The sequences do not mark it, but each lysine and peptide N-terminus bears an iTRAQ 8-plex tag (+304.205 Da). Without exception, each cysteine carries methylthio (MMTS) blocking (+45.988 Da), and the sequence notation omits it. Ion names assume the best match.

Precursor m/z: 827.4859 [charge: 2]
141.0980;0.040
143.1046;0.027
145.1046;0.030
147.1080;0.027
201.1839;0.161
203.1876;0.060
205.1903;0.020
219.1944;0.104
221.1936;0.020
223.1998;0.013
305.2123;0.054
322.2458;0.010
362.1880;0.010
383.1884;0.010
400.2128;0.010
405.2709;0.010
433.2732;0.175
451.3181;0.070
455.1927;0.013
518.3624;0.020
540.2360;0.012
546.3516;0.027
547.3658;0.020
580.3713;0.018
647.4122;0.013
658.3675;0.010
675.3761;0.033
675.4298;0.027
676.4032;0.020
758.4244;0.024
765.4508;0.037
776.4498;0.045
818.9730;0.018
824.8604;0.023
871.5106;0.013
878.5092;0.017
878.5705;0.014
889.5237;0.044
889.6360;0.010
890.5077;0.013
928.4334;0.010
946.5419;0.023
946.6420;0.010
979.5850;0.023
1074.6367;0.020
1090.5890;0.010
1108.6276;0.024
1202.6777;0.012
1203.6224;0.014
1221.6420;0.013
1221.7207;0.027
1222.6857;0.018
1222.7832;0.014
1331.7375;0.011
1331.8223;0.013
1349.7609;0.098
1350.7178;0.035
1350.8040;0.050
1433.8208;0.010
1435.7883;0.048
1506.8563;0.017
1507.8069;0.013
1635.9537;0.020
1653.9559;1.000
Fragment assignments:
mz,ion
451.3181,y1
580.3713,y2
765.4508,y4
878.5092,y5
979.5850,y6
1108.6276,y7
1221.7207,y8
433.2732,b1
546.3516,b2
776.4498,b4
889.5237,b5
946.5419,b6
1090.5890,y7-H2O
658.3675,b3-NH3
758.4244,b4-H2O
871.5106,b5-H2O
405.2709,a1
518.3624,a2
647.4122,a3
818.9730,prec-NH3²⁺
305.2123,cleaved tag
First choice: QLETLGQEK
Confidence: 99%
Formula: C58[13C]14H124N18[15N]2O23
Error: +0.8 ppm
Intensity explained: 25%
Backbone bonds with an ion: 8 of 8
From protein: Keratin, type II cytoskeletal 8 (KRT8, P05787)
Residues whose order the peaks leave open: none

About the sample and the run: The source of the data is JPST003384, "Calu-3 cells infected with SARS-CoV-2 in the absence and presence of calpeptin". Origin (species): Homo sapiens. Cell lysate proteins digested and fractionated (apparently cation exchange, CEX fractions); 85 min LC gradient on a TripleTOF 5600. The peptides result from digestion with trypsin. The instrument in this experiment was TripleTOF 5600.